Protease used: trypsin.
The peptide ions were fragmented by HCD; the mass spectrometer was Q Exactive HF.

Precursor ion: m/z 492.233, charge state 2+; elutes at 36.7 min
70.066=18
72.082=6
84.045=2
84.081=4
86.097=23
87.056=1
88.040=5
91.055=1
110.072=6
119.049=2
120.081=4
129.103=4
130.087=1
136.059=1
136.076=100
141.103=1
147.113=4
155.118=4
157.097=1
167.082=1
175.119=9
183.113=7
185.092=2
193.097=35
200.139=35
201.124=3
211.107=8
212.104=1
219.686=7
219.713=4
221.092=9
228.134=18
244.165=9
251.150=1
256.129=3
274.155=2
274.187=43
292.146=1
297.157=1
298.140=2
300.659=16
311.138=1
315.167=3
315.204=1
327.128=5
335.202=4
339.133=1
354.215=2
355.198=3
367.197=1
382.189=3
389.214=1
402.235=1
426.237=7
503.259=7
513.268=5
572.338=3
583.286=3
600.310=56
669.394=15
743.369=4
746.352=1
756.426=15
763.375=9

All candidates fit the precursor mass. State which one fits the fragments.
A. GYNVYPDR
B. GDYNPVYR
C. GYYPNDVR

C, that is, GYYPNDVR. Matching the b and y ions to the spectrum gives 4 for A, 1 for B and 9 for C.

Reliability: high, 99%
Ions assigned: 70.066 is Imm-P, 72.082 is Imm-V, 87.056 is Imm-N, 88.040 is Imm-D, 136.076 is Imm-Y, 175.119 is y1, 193.097 is a2, 212.104 is int(PN), 221.092 is b2, 274.187 is y2, 292.146 is y5-17(2+), 300.659 is y5(2+), 327.128 is int(PND), 382.189 is y6(2+), 389.214 is y3, 503.259 is y4, 583.286 is y5-17, 600.310 is y5, 746.352 is y6-17, 763.375 is y6
Looks chimeric with: NLSPSLQPK, 2+, precursor 492.28. Ions: 147.113 is y1, 228.134 is b2, 244.165 is y2, 315.167 is b3, 572.338 is y5, 669.394 is y6, 756.426 is y7